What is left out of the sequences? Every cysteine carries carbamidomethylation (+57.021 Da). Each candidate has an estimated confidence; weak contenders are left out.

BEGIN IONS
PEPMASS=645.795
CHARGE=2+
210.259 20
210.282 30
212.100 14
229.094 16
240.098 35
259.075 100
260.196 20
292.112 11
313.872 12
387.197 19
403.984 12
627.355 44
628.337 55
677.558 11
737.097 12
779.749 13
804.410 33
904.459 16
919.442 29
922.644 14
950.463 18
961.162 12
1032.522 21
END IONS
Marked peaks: y2+ = 260.196, y7+ = 804.410, y8+ = 919.442, y9+ = 1032.522, b2+ = 259.075
Peptide: [-17.0265]-QM[+15.9949]LDSAEQEIK 90%
Explained intensity: 36% | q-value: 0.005 | From protein: DNA-directed RNA polymerase subunit beta' (rpoC2, B1XHW1) | Location: 70-80 | Measured neutral mass: 1289.575 Da | Order not shown by the fragments: Q1-M2, S5-E9, I10-K11

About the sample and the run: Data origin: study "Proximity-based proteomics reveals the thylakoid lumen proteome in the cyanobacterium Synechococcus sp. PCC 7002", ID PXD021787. Species in the dataset: Synechococcus sp. and Picosynechococcus sp. PCC 7002. The peptides come from proteins digested with trypsin. Tandem mass spectra were obtained on Q Exactive HF-X. Peaks come from MaxQuant's processed lists, in which most multiply charged fragments are given as 1+.